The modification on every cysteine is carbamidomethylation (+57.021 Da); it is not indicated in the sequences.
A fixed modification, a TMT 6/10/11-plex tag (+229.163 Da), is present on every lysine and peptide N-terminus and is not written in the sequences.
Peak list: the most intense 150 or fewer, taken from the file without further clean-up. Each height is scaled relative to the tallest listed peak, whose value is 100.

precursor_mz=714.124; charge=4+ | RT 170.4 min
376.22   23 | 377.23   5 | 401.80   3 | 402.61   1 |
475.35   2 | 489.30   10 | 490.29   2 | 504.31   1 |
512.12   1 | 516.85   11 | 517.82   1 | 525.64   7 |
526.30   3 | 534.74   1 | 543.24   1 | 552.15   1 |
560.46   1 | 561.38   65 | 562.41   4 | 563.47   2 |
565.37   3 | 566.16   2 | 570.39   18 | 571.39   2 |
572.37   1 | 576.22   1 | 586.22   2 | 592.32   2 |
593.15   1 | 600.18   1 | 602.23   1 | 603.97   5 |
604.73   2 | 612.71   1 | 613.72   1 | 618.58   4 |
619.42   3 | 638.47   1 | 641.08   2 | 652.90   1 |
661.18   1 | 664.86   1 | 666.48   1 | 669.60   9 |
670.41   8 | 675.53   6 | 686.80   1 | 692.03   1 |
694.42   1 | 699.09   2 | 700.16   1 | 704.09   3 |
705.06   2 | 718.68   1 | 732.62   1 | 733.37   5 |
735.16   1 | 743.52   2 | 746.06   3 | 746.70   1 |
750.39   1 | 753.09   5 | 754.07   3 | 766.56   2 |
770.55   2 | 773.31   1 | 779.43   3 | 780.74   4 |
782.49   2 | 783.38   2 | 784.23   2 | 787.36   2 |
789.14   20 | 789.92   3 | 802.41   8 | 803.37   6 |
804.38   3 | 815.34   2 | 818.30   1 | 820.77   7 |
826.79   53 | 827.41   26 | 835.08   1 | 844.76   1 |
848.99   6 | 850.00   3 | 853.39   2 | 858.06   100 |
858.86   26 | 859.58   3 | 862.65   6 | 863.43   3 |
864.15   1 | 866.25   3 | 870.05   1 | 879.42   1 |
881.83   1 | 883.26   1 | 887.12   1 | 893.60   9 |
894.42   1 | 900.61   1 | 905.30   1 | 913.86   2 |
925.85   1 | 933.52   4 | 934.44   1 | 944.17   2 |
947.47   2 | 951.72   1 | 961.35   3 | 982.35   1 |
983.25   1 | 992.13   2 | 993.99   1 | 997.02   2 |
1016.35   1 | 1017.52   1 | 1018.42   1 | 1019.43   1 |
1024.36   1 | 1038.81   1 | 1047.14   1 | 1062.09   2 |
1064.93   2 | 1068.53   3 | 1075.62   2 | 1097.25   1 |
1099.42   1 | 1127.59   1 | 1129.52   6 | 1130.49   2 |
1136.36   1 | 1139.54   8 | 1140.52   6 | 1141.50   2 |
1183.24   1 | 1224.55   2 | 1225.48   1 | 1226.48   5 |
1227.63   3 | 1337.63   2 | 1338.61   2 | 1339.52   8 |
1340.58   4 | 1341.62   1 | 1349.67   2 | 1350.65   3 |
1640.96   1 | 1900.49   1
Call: SYWLSTTAPLPMM(+15.99)PVAEDEIK, probability 75%; alternatively SYWLSTTAPLPM(+15.99)MPVAEDEIK, probability 15%
Same sequence; the site is what is uncertain.
Protein: Collagen alpha-2(IV) chain (COL4A2, P08572); Taxon: Homo sapiens; Neutral mass: 2852.467 Da
Ions assigned (best match):
  376.22 y1
  489.30 y2
  733.37 y4
  933.52 y6
  516.85 y7^2
  1129.52 y8
  565.37 y8^2
  858.06 y13^2
  893.60 y14^2
  779.43 b4
  1068.53 b7
  1139.54 b8
  570.39 b8^2
  1349.67 b10
  675.53 b10^2
  789.14 b12^2
  848.99 y13-18^2
  561.38 b8-18^2
  377.23 y1 M+1
  490.29 y2 M+1
  934.44 y6 M+1
  1130.49 y8 M+1
  1140.52 b8 M+1

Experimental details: Source species: Homo sapiens. The study engineers an Fc-based transport vehicle binding CD98hc (SLC3A2) to carry antibodies across the blood-brain barrier, and characterises its kinetics and biodistribution in knock-in mice and cynomolgus monkeys. These runs are TMT-multiplexed proteomics of isolated brain vessels (capillaries), likely used to profile membrane transporter targets such as CD98hc at the blood-brain barrier. The runs are two TMT sets, each split into 8 high-pH fractions. Proteins were cut into peptides with trypsin. Measured on Orbitrap Fusion (CID). Fragments were measured at unit resolution, so match them within 0.5 m/z.